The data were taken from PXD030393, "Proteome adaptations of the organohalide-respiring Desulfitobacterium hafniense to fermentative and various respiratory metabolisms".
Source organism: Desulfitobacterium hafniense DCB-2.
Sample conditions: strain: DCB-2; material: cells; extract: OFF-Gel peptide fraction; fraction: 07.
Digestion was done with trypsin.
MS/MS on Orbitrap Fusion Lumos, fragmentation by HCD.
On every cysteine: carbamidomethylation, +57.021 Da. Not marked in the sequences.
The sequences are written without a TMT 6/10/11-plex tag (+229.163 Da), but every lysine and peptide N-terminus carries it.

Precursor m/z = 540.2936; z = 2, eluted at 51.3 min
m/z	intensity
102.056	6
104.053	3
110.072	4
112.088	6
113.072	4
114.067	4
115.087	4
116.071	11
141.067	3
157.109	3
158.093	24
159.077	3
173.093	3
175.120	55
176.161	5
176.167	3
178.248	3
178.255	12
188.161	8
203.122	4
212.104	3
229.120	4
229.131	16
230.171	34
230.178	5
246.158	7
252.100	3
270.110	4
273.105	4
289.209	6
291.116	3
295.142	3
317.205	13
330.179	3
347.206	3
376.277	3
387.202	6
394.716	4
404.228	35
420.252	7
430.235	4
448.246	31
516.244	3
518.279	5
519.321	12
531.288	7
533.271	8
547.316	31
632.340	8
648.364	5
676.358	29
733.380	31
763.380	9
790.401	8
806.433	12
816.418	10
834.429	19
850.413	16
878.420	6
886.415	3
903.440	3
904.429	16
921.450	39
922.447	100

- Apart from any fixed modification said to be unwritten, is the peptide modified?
  The answer is no.

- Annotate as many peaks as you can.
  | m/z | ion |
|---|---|
| 175.120 | y(1) |
| 246.158 | y(2) |
| 347.206 | y(3) |
| 404.228 | y(4) |
| 533.271 | y(5) |
| 632.340 | y(6) |
| 763.380 | y(7) |
| 317.205 | b(1) |
| 448.246 | b(2) |
| 547.316 | b(3) |
| 676.358 | b(4) |
| 733.380 | b(5) |
| 834.429 | b(6) |
| 157.109 | y(1)-H2O |
| 158.093 | y(1)-NH3 |
| 229.131 | y(2)-NH3 |
| 330.179 | y(3)-NH3 |
| 387.202 | y(4)-NH3 |
| 516.244 | y(5)-NH3 |
| 430.235 | b(2)-H2O |
| 816.418 | b(6)-H2O |
| 289.209 | a(1) |
| 420.252 | a(2) |
| 519.321 | a(3) |
| 648.364 | a(4) |
| 806.433 | a(6) |
| 531.288 | p-H2O^2 |
| 141.067 | internal GT-H2O |
| 159.077 | internal GT |
| 173.093 | internal TA |
| 229.120 | internal VE |
| 102.056 | imm(E) |
| 104.053 | imm(M) |
| 112.088 | imm(R-NH3) |
| 230.171 | cleaved tag |

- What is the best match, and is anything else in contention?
  SMVEGTAR - almost certain, 99%